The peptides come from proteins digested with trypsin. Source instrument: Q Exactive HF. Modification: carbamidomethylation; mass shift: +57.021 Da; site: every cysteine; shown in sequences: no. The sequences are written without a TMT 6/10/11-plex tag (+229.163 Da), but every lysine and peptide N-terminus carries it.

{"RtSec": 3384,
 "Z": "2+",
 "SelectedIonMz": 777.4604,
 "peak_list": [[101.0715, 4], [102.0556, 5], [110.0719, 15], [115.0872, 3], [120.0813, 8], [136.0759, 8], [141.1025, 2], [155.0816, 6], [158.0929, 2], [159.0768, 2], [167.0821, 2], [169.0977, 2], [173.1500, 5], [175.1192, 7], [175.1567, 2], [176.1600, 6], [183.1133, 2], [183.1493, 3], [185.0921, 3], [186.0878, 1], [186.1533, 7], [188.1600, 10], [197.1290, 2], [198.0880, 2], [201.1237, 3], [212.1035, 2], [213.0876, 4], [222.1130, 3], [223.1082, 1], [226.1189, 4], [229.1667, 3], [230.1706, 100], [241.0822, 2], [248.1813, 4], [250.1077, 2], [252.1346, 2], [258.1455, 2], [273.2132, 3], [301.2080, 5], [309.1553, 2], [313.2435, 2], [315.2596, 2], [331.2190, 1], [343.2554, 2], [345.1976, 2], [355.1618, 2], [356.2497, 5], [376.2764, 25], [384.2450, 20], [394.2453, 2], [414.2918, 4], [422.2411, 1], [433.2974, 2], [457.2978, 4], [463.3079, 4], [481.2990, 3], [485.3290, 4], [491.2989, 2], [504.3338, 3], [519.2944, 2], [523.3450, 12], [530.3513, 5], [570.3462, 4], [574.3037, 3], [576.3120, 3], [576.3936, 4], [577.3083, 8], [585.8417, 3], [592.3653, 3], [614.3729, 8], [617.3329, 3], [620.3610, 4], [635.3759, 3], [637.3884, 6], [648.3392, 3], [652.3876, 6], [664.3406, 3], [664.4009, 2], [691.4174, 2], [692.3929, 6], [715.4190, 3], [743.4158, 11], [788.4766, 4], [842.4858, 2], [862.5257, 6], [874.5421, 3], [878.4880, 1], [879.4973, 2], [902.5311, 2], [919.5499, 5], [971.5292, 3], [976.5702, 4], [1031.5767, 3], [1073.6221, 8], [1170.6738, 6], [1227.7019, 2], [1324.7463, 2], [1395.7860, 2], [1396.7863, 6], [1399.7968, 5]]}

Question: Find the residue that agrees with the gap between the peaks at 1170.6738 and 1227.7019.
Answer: Spacing 57.0281 -> glycine (G), residue mass 57.0215.

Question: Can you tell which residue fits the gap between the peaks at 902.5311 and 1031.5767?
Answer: The gap equals 129.0456 and corresponds to glutamate (E), which has a residue mass of 129.0426.

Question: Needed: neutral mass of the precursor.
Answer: 1552.906 Da, calculated as (m/z − 1.00728) × 2.

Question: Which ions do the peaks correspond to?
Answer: y1+ +K 376.2764, y2+ +F 523.3450, y3+ +E 652.3876, y5+ +PI 862.5257, y6+ +G 919.5499, y7+ +G 976.5702, y8+ +P 1073.6221, y9+ +P 1170.6738, y9++ 585.8417, y10+ +G 1227.7019, b2+ +PG 384.2450, b3+ +P 481.2990, b5+ +PG 635.3759, b6+ +G 692.3929, b8+ +PI 902.5311, b9+ +E 1031.5767, a2+ 356.2497, a6+ 664.4009, a8+ 874.5421, internal PGG 212.1035, internal GPP 252.1346, internal GPPG 309.1553, internal PGGPI 422.2411, internal PPGGPI 519.2944, E immonium 102.0556, F immonium 120.0813, cleaved tag 230.1706

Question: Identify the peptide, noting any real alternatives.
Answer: {"PGPPGGPIEFK": "99%"}

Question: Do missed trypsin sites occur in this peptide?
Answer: The peptide contains none.

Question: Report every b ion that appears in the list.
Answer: b2, b3, b5, b6, b8 and b9.